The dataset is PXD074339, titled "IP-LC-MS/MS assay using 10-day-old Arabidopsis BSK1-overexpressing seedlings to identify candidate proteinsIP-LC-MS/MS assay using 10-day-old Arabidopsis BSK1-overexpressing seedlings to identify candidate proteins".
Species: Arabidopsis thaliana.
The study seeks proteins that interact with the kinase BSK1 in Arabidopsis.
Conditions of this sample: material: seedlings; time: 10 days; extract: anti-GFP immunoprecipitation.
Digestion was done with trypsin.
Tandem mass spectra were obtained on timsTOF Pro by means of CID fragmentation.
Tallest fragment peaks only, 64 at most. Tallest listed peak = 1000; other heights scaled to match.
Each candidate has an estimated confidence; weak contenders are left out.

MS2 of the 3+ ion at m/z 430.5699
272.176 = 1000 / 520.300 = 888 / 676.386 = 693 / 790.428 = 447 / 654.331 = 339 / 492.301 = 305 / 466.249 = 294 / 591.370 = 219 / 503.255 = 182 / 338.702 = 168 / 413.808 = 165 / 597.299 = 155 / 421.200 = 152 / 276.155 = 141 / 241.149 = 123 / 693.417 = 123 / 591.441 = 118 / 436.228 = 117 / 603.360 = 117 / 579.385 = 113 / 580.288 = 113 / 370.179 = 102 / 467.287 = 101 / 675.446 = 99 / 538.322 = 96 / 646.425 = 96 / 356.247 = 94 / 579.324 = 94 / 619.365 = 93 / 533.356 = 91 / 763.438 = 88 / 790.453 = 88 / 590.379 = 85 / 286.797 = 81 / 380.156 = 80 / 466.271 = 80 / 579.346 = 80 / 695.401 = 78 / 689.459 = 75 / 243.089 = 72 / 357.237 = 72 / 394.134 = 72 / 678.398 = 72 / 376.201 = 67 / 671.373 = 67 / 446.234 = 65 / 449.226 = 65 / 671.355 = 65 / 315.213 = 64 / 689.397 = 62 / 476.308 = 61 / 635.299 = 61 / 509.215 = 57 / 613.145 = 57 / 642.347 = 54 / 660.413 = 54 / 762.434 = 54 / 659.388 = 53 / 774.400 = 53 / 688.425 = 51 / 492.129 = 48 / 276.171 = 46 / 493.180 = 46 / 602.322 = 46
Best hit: TRVYVGNLDPR
Reliability: probable
Competing matches: none close
Mods: none | Chemical formula: C56H92N18O17 | Monoisotopic mass: 1288.6888 Da | Precursor error: -0.7 ppm | Share of listed intensity explained: 50%
Annotated peaks: {"y2": 272.176, "b6^2": 338.702, "y3-NH3": 370.179, "a4": 492.301, "b4": 520.300, "a5": 591.370, "y5-NH3": 597.299, "b5": 619.365, "y6-NH3": 654.331, "y6": 671.355, "b6": 676.386, "a7": 762.434, "b7": 790.428}